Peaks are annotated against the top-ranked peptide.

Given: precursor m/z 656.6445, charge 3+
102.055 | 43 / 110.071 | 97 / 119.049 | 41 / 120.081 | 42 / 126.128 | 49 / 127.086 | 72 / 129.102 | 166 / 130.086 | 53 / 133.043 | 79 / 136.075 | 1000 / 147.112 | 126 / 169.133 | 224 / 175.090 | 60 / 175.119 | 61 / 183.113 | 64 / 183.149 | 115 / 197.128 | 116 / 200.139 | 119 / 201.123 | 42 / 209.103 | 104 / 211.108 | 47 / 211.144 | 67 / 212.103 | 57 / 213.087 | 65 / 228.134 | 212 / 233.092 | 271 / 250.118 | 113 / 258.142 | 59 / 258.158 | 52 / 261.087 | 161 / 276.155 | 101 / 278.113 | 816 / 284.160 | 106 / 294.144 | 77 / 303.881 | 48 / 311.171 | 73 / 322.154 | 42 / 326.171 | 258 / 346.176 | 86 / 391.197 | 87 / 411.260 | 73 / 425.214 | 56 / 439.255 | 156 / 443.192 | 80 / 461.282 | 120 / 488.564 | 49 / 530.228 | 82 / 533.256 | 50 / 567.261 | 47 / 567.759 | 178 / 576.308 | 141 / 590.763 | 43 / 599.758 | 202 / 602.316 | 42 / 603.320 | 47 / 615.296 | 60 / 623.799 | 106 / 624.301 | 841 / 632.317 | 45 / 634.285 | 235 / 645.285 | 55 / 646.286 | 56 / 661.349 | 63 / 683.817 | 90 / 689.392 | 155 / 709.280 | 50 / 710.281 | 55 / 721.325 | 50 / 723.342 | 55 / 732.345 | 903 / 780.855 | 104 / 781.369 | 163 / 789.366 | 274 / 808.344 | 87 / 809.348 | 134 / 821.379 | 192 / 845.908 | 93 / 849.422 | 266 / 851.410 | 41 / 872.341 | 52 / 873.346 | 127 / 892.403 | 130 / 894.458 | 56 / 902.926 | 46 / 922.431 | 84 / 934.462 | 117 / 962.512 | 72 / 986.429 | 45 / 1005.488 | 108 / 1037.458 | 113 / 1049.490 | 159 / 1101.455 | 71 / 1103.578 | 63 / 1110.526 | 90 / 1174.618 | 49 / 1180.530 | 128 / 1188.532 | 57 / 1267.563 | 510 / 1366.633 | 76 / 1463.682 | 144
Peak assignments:
m/z 102.055: immonium E
m/z 129.102: y1-H2O
m/z 130.086: y1-NH3
m/z 133.043: immonium C(cam)
m/z 136.075: immonium Y
m/z 147.112: y1
m/z 169.133: PV-CO internal
m/z 197.128: PV internal
m/z 200.139: NI-CO internal
m/z 212.103: NP internal
m/z 228.134: NI internal
m/z 250.118: a2
m/z 258.142: y2-H2O
m/z 261.087: b2-NH3
m/z 276.155: y2
m/z 278.113: b2
m/z 284.160: PVS internal
m/z 311.171: NPV internal
m/z 391.197: b3
m/z 530.228: PVSMD internal
m/z 533.256: y4
m/z 590.763: y9^2
m/z 634.285: y10^2
m/z 661.349: y5
m/z 683.817: y11^2
m/z 723.342: y12-H2O^2
m/z 732.345: y12^2
m/z 780.855: y13-NH3^2
m/z 789.366: y13^2
m/z 821.379: y6
m/z 845.908: y14^2
m/z 902.926: y15^2
m/z 934.462: y7
m/z 1049.490: y8
m/z 1180.530: y9
m/z 1267.563: y10
m/z 1366.633: y11
m/z 1463.682: y12
Best match: YNINPVSMDIC(+57.02)KQEEK
Reliability: confident
Elemental formula: C83H134N22O29S2; Theoretical neutral mass: 1966.9128 Da; Share of listed intensity explained: 53%; Bonds covered: 14 of 15; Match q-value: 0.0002; Organism: Homo sapiens; Stretches of unproven order: Q13-E14

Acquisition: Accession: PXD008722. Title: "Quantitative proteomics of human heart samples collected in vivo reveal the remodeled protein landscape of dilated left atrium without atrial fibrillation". Origin (species): Homo sapiens. Experimental condition: material: right atrium biopsy; clinical group: mitral valve regurgitation; fraction: 1. Digestion protease: trypsin. Fragment spectra were generated by HCD and measured on Q Exactive.